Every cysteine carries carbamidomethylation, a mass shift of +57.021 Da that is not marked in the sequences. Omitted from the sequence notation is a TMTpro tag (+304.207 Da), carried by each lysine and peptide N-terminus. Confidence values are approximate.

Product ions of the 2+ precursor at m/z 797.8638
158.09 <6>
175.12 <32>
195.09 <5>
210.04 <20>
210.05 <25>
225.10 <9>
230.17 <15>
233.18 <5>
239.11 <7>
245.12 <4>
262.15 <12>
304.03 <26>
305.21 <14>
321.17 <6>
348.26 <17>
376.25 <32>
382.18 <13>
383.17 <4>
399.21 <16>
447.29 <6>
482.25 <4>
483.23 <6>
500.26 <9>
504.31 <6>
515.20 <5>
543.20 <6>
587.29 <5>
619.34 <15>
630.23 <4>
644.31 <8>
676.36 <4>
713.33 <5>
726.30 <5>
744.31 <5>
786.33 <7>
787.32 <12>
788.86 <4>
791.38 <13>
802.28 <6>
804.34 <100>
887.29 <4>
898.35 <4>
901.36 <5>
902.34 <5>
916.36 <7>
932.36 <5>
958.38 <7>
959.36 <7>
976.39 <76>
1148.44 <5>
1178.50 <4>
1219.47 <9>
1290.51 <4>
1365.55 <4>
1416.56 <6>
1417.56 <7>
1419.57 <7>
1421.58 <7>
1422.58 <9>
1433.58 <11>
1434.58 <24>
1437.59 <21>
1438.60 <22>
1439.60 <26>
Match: AAGDGDCGSTHSR (near certain)
Modifications: only the fixed ones | Elemental formula: C55[13C]7H100N20[15N]2O25S | Cleavages seen: 12 of 12 | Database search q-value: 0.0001 | Protein: Triokinase/FMN cyclase (Tkfc, Q4KLZ6) | Location: 398-410 | Order not shown by the fragments: none
Fragment assignments: 804.34 is y7, 976.39 is y9, 376.25 is b1, 175.12 is y1, 348.26 is a1, 399.21 is y3, 619.34 is b4, 305.21 is tag ion, 382.18 is y3-NH3, 791.38 is b6, 262.15 is y2, 787.32 is y7-NH3, 500.26 is y4, 225.10 is int HS, 1219.47 is y12, 644.31 is y6, 958.38 is y9-H2O, 959.36 is y9-NH3, 786.33 is y7-H2O, 239.11 is int TH, 447.29 is b2, 158.09 is y1-NH3, 483.23 is y4-NH3, 504.31 is b3, 901.36 is y8-H2O, 587.29 is y5, 1148.44 is y11, 902.34 is y8-NH3, 676.36 is b5, 788.86 is precursor-H2O++, 383.17 is int GSTH, 482.25 is y4-H2O, 245.12 is y2-NH3, 1178.50 is b10-H2O

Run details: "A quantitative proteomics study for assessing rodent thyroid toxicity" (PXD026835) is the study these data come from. The sample originates from Rattus norvegicus. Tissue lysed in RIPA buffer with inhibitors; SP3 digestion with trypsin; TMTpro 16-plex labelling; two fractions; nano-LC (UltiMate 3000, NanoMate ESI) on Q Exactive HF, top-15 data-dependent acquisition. The protease used was trypsin. Tandem mass spectra were obtained on Q Exactive HF by means of HCD fragmentation.